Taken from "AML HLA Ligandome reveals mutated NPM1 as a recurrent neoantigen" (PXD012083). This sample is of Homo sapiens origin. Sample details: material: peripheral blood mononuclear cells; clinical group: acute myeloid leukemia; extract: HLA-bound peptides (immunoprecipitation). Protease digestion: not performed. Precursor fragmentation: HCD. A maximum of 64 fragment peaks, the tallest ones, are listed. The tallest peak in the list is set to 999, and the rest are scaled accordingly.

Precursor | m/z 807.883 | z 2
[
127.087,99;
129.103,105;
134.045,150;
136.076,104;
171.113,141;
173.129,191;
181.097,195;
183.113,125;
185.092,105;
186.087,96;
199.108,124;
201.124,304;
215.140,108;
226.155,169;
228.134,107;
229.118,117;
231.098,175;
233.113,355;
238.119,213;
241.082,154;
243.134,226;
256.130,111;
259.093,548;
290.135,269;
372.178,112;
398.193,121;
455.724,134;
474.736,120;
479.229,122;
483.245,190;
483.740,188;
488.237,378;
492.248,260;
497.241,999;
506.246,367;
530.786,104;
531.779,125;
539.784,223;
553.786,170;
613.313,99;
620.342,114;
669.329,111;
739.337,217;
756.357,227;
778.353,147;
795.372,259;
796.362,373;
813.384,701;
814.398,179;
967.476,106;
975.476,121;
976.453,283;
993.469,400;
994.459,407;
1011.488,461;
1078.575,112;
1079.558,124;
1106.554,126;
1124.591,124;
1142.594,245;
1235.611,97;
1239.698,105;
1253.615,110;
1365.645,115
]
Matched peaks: y1 134.045, y2 233.113, b2 186.087, b8 669.329, b9 756.357, b10 813.384, b11(2+) 455.724, b12 1011.488, b12(2+) 506.246, b14 1253.615, b9-NH3 739.337, b10-H2O 795.372, b10-NH3 796.362, b10-H2O(2+) 398.193, b12-H2O 993.469, b12-NH3 994.459, b12-H2O(2+) 497.241, b13-H2O 1106.554, b13-H2O(2+) 553.786, b14-H2O 1235.611, b15-NH3 1365.645, int PT-CO 171.113, int PT-H2O 181.097, int PT 199.108, int EV-CO 201.124, int TI 215.140, int PK 226.155, int EV 229.118, int EE-CO 231.098, int GPT-H2O 238.119, int EE-H2O 241.082, int IE 243.134, int GPT 256.130, int EE 259.093, int IEE 372.178
Peptide call: QGPKGGSGSGPTIEEVD
Probability: 0.99
Modifications: none | Calculated monoisotopic mass: 1613.7533 Da | Bonds covered: 9 of 16 | Protein: Heat shock 70 kDa protein 1A (HSPA1A, P0DMV8) | Taxon: Homo sapiens | Precursor neutral mass: 1613.751 Da | Order taken from the database: Q1-G2, P3-G8, I13-E14